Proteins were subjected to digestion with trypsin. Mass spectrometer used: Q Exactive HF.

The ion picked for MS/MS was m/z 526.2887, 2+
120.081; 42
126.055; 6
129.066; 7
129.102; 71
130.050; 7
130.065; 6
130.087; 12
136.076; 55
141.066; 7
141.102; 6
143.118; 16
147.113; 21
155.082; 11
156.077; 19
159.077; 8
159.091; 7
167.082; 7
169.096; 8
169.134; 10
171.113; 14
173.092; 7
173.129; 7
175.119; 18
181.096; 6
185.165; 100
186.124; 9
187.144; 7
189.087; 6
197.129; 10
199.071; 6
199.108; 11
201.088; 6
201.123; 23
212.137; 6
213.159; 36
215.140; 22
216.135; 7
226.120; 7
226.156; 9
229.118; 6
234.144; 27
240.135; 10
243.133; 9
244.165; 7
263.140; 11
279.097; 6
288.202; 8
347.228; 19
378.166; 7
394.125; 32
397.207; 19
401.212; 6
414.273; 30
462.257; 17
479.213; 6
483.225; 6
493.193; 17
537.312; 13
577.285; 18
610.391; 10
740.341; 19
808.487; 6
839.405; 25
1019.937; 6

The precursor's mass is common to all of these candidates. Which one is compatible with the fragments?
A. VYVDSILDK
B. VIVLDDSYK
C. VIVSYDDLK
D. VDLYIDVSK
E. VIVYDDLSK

Answer: E
b and y ions that find a matching peak: 2 for A, 5 for B, 4 for C, 2 for D and 8 for E.

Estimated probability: 99%
Fragment assignments:
129.102 y1-H2O
130.087 y1-NH3
136.076 imm. Y
147.113 y1
185.165 a2
213.159 b2
216.135 y2-H2O
234.144 y2
347.228 y3
378.166 int VYD
394.125 int YDD
462.257 y4
493.193 int VYDD
577.285 y5
740.341 y6
839.405 y7